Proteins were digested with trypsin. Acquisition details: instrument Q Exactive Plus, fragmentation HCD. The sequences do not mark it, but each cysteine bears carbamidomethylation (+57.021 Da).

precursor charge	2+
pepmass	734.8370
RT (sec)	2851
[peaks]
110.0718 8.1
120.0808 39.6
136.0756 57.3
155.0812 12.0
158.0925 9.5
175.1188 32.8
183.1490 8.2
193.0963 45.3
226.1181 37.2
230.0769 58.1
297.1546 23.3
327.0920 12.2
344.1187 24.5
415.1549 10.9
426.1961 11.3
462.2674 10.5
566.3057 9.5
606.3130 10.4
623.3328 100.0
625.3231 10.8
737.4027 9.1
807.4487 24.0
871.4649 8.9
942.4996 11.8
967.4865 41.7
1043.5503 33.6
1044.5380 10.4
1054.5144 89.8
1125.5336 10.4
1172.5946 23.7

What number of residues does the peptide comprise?
The peptide has 13 residues.

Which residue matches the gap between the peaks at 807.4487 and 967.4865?
Observed difference: 160.0378. Matching residue: cysteine (C) with carbamidomethylation. Residue mass: 160.0306.

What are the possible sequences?
DNNASCAIGPFFR [very high]

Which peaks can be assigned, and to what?
mz,ion
120.0808,F immonium
155.0812,internal-GP
158.0925,y1-NH3
175.1188,y1
230.0769,b2
327.0920,b3-NH3
344.1187,b3
415.1549,b4
566.3057,y4
606.3130,y5-NH3
623.3328,y5
807.4487,y7
967.4865,y8
1054.5144,y9
1125.5336,y10

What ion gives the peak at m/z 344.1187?
The identity of the m/z 344.1187 peak is b3: the first 3 residues (DNN), charge 1+.